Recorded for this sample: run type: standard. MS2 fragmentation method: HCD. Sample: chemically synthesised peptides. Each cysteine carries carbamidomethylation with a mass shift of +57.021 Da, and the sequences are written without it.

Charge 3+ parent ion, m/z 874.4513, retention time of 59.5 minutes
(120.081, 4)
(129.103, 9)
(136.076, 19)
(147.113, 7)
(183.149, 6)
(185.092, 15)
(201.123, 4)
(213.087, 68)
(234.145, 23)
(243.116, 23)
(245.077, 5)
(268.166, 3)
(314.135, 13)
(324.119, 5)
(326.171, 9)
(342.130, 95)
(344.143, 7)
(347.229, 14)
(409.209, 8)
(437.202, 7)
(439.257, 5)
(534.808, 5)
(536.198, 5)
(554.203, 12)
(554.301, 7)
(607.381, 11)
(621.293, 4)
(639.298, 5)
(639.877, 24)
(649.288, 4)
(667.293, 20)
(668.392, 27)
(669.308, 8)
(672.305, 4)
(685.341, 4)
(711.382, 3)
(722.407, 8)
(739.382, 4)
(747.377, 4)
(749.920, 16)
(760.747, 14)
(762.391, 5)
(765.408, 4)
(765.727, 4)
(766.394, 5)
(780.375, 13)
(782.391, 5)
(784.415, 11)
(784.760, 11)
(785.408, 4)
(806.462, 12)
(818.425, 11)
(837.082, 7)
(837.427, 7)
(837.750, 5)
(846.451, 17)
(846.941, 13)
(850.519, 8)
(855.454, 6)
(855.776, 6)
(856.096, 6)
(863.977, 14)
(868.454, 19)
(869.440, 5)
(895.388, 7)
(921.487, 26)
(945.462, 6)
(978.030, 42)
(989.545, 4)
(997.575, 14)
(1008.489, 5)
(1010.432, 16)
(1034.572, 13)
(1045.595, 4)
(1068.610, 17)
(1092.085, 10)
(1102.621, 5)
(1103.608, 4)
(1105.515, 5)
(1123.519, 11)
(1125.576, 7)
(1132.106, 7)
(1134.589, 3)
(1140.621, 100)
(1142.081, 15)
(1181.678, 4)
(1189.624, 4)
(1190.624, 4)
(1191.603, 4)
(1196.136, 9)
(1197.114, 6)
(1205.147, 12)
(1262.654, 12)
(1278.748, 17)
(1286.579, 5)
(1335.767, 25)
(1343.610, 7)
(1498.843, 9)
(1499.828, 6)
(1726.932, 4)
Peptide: PDEPDILDDLYGPIAFKDFILSK
Estimated confidence: very strong, 99%
Mass error: +0.3 ppm | Matched intensity: 75% | Backbone bonds with an ion: 19 of 22
Marked peaks:
y1 147.11
y2 234.15
y3 347.23
y5 607.38
y6 722.41
y8 997.58
y9 1068.61
y9(2+) 534.81
y11 1278.75
y11(2+) 639.88
y12 1335.77
y12(2+) 668.39
y13 1498.84
y13(2+) 749.92
y14(2+) 806.46
y15 1726.93
y15(2+) 863.98
y16(2+) 921.49
y17(2+) 978.03
y18(2+) 1034.57
y19(2+) 1092.09
y20(2+) 1140.62
y20(3+) 760.75
y21(2+) 1205.15
y22(2+) 1262.65
b2 213.09
b3 342.13
b5 554.20
b6 667.29
b7 780.38
b9 1010.43
b10 1123.52
b11 1286.58
b12 1343.61
y1-H2O 129.10
y15-NH3(2+) 855.45
y20-NH3(2+) 1132.11
y21-H2O(2+) 1196.14
b3-H2O 324.12
b5-H2O 536.20
b6-H2O 649.29
b10-H2O 1105.52
a2 185.09
a3 314.14
a6 639.30
parent-H2O(3+) 868.45
internal-LS 201.12
internal-DE 245.08
internal-GPI 268.17
internal-PDI 326.17
internal-LDD 344.14
internal-PDIL 439.26
internal-PDILDD 669.31
immonium F 120.08
immonium Y 136.08